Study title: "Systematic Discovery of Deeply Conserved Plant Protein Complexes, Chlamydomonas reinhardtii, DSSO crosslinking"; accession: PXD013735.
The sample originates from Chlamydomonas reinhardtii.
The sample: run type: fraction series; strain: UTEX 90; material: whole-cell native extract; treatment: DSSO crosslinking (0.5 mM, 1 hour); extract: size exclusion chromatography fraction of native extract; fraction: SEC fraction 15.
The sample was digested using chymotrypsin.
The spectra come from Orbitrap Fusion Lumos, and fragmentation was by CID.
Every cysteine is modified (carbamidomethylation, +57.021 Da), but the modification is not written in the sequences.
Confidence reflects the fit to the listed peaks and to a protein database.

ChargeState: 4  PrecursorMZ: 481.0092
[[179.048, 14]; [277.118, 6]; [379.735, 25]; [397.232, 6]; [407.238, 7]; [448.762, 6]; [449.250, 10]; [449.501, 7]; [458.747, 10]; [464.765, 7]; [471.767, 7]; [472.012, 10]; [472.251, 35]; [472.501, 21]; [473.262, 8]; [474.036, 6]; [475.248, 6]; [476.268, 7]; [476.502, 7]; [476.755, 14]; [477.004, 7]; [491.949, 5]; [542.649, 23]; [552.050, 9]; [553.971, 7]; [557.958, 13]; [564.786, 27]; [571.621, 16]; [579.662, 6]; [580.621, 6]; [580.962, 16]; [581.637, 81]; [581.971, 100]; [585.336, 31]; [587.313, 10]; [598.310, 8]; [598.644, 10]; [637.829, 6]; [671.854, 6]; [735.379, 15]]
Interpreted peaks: 397.232 (b7^2) | 458.747 (y7^2) | 476.502 (parent-H2O^4) | 476.755 (parent-NH3^4) | 477.004 (parent-NH3^4+i) | 564.786 (y9^2) | 598.310 (y15^3) | 598.644 (y15^3+i) | 671.854 (y11^2)
Call: KLAHETLPDQEEKRVQ, probability 55%
Measured neutral mass: 1920.008 Da